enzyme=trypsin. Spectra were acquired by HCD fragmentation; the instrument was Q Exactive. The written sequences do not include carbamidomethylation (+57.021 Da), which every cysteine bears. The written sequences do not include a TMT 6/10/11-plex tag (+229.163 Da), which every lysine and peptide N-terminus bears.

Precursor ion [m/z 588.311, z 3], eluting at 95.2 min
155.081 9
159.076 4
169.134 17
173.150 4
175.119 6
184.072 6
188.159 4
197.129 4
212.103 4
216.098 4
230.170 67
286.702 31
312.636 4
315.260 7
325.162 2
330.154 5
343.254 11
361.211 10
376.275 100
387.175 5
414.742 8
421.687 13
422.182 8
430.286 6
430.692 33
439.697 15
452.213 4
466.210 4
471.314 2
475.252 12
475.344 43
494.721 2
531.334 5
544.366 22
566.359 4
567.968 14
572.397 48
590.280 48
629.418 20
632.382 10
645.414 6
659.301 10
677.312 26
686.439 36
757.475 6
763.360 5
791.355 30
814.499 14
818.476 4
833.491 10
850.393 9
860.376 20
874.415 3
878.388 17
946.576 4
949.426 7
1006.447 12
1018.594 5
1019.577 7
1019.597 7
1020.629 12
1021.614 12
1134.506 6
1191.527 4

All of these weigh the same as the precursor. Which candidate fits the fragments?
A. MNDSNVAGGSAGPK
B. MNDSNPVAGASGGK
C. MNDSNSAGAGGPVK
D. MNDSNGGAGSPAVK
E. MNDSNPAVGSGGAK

Option C. b and y ions matched in the spectrum: 6 for A, 6 for B, 18 for C, 7 for D and 6 for E.

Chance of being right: 99%
Assigned peaks:
m/z 155.08: internal GP
m/z 159.08: internal SA
m/z 169.13: internal PV-CO
m/z 197.13: internal PV
m/z 212.10: internal GGP
m/z 216.10: internal SAG
m/z 230.17: cleaved tag
m/z 286.70: y3++
m/z 361.21: b1
m/z 376.28: y1
m/z 475.25: b2
m/z 475.34: y2
m/z 572.40: y3
m/z 590.28: b3
m/z 629.42: y4
m/z 659.30: b4-H2O
m/z 677.31: b4
m/z 686.44: y5
m/z 757.48: y6
m/z 763.36: a5
m/z 791.36: b5
m/z 814.50: y7
m/z 850.39: a6
m/z 860.38: b6-H2O
m/z 878.39: b6
m/z 949.43: b7
m/z 1006.45: b8
m/z 1134.51: b10
m/z 1191.53: b11